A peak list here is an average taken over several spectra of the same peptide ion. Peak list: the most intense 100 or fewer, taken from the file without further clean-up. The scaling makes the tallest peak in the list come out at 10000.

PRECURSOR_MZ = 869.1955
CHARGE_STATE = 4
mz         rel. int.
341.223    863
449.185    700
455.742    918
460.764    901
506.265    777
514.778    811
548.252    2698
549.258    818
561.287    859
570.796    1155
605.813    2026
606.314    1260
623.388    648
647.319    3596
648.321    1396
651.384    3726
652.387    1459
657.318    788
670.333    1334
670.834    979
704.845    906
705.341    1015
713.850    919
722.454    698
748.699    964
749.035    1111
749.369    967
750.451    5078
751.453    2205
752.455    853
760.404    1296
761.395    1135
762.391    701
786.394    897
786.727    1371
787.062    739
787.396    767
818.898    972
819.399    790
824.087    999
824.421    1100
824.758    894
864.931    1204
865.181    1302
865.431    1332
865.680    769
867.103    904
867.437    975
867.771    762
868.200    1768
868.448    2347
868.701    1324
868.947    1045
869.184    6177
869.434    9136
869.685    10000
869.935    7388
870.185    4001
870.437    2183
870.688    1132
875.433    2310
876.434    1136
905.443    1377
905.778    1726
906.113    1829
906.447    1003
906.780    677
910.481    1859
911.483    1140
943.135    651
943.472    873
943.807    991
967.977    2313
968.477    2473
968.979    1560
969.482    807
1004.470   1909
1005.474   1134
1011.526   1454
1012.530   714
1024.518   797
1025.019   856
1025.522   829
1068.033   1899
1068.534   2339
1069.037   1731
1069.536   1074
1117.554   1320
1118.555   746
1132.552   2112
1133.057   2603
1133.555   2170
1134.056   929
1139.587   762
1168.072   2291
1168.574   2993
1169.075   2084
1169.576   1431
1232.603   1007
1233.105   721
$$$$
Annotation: [(449.185, "y3 +NC(+57.02)R"), (548.252, "y4 +V"), (647.319, "y5 +V"), (760.404, "y6 +I"), (875.433, "y7 +D"), (1004.470, "y8 +E"), (1117.554, "y9 +I"), (967.977, "y15++"), (1024.518, "y16++ +I"), (1068.033, "y17++ +S"), (1132.552, "y18++ +E"), (1168.072, "y19++ +A"), (341.223, "b3 +ALR"), (651.384, "b7"), (750.451, "b8 +V"), (910.481, "b9 +C(+57.02)"), (455.742, "b9++"), (1011.526, "b10 +T"), (506.265, "b10++"), (1139.587, "b11 +Q"), (605.813, "b12++ +A"), (670.333, "b13++ +E"), (713.850, "b14++ +S"), (748.699, "b20+++"), (786.394, "b21+++ +I"), (824.087, "b22+++ +I"), (867.103, "b23+++ +E"), (905.443, "b24+++ +D"), (943.135, "b25+++ +I"), (561.287, "b11-H2O++"), (704.845, "b14-H2O++"), (705.341, "b14-NH3++"), (623.388, "a7"), (722.454, "a8"), (864.931, "prec-NH3++++"), (869.184, "prec++++"), (549.258, "y4 M+1"), (606.314, "b12++ M+1"), (648.321, "y5 M+1"), (652.387, "b7 M+1"), (670.834, "b13++ M+1"), (749.035, "b20+++ M+1"), (749.369, "b20+++ M+2"), (751.453, "b8 M+1"), (752.455, "b8 M+2"), (761.395, "y6 M+1"), (762.391, "y6 M+2"), (786.727, "b21+++ M+1"), (787.062, "b21+++ M+2"), (787.396, "b21+++ M+3"), (824.421, "b22+++ M+1"), (824.758, "b22+++ M+2"), (865.181, "prec-NH3++++ M+1"), (865.431, "prec-NH3++++ M+2"), (865.680, "prec-NH3++++ M+3"), (867.437, "b23+++ M+1"), (867.771, "b23+++ M+2"), (869.434, "prec++++ M+1"), (869.685, "prec++++ M+2"), (869.935, "prec++++ M+3"), (876.434, "y7 M+1"), (905.778, "b24+++ M+1"), (906.113, "b24+++ M+2"), (906.447, "b24+++ M+3"), (911.483, "b9 M+1"), (943.472, "b25+++ M+1"), (943.807, "b25+++ M+2"), (968.477, "y15++ M+1"), (968.979, "y15++ M+2"), (969.482, "y15++ M+3"), (1005.474, "y8 M+1"), (1012.530, "b10 M+1"), (1025.019, "y16++ M+1"), (1025.522, "y16++ M+2"), (1068.534, "y17++ M+1"), (1069.037, "y17++ M+2"), (1069.536, "y17++ M+3"), (1118.555, "y9 M+1"), (1133.057, "y18++ M+1"), (1133.555, "y18++ M+2"), (1134.056, "y18++ M+3"), (1168.574, "y19++ M+1"), (1169.075, "y19++ M+2"), (1169.576, "y19++ M+3")]
Putative IDs:
  ALRPGGVVC(+57.02)TQAESIWLHMHIIEDIVVNC(+57.02)R, probability 99%
PTMs: carbamidomethylation on C9 and carbamidomethylation on C29; Formula: C151H245N45O43S3; Monoisotopic mass: 3472.7530 Da; Bond coverage: 18 of 29

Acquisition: Source organism: Zea mays. Note that fragmentation was by CID.